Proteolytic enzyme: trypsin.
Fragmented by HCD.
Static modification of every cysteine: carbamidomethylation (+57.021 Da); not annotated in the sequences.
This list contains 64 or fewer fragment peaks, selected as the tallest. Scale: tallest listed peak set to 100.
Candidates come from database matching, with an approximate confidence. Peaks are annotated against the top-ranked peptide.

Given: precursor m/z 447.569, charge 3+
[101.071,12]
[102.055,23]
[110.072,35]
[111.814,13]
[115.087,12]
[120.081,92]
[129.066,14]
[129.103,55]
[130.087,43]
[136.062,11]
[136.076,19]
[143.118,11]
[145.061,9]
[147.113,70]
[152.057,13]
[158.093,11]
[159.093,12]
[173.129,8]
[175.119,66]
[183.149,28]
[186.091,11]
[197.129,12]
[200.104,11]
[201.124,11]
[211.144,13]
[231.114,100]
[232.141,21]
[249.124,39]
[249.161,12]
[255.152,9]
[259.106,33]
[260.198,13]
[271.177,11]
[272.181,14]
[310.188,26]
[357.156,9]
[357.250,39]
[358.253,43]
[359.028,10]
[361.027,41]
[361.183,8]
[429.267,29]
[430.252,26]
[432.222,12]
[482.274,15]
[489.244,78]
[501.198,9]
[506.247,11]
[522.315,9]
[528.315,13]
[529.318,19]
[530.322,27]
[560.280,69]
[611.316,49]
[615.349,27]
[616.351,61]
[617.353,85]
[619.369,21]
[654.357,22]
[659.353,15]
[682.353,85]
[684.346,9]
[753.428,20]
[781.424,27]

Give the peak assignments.
175.119  y1
232.141  y2
361.183  y3
432.222  y4
489.244  y5
560.280  y6
659.353  y7
482.274  b4
611.316  b5
682.353  b6
781.424  b7
158.093  y1-NH3
654.357  a6
753.428  a7
200.104  int. AGA
102.055  immonium E

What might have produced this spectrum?
RPLDEAVAGAEGR (0.99)

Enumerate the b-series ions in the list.
b4, b5, b6 and b7.

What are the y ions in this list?
y1, y2, y3, y4, y5, y6 and y7.

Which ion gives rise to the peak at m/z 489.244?
The ion y5 gives the peak at m/z 489.244; it corresponds to the last 5 residues (GAEGR), charge 1+.